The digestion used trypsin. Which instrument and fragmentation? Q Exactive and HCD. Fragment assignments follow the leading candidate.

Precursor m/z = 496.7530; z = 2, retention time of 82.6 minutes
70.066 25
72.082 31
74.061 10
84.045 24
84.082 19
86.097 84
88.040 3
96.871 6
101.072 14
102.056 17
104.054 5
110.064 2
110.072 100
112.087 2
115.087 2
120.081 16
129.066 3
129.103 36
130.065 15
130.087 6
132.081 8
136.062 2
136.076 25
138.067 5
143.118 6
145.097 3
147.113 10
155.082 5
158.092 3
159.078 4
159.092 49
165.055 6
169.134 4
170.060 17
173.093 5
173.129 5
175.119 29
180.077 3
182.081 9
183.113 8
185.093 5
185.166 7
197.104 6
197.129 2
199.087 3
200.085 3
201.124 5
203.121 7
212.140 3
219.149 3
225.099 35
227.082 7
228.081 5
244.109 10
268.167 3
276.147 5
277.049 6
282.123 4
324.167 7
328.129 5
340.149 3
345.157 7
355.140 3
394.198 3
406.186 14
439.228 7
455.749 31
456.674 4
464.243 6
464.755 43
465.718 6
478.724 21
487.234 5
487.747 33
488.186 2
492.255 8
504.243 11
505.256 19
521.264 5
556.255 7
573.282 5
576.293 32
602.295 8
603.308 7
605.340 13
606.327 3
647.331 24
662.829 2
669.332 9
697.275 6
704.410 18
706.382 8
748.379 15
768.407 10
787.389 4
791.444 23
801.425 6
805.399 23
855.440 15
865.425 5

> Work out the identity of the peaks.
175.12: y1+
556.26: y4+
768.41: y6+
855.44: y7+
225.10: b2+
324.17: b3+
158.09: y1-NH3+
492.26: y4-CH4SO+
605.34: y5-CH4SO+
704.41: y6-CH4SO+
791.44: y7-CH4SO+
197.10: a2+
464.76: parent-CH4SO++
487.75: parent-H2O++
72.08: V immonium
86.10: L/I immonium
104.05: M immonium
110.07: H immonium
112.09: R-NH3 immonium
120.08: F immonium

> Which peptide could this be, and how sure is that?
HSVISFM[Oxidation]R (confidence 0.99)

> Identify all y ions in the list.
y1, y4, y6 and y7.

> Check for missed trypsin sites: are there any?
Zero missed sites.